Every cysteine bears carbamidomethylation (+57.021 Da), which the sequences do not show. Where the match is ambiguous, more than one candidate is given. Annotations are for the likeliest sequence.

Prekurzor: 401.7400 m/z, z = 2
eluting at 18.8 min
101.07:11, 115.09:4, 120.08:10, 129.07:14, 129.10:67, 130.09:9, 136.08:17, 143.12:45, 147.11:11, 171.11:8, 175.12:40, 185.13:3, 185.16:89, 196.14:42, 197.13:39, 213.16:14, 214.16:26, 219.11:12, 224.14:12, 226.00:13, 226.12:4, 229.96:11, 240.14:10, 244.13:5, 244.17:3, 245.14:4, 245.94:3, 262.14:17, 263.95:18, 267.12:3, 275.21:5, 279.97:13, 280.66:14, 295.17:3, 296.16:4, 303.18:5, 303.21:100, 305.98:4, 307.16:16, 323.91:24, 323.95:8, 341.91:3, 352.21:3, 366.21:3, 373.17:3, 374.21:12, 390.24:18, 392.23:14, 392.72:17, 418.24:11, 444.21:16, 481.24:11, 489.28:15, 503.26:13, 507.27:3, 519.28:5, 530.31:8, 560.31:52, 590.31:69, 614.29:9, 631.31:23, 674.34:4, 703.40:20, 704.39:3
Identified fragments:
* 147.11 = y1+
* 262.14 = y2+
* 390.24 = y3+
* 519.28 = y4+
* 590.31 = y5+
* 703.40 = y6+
* 352.21 = y6++
* 213.16 = b2+
* 129.10 = y1-H2O+
* 130.09 = y1-NH3+
* 244.13 = y2-H2O+
* 185.16 = a2+
* 444.21 = int AEKD
Best candidate: VIAEKDK
P(correct): 0.90
Alternative assignments: none in contention
Theoretical neutral mass: 801.4596 Da; Precursor error: +7.3 ppm; Bond coverage: 6 of 6; Order not shown by the fragments: none

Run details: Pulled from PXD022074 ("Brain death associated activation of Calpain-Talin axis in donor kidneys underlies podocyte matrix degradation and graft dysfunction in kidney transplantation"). The sample derives from Homo sapiens. Cleavage enzyme: trypsin. Instrument = Q Exactive HF.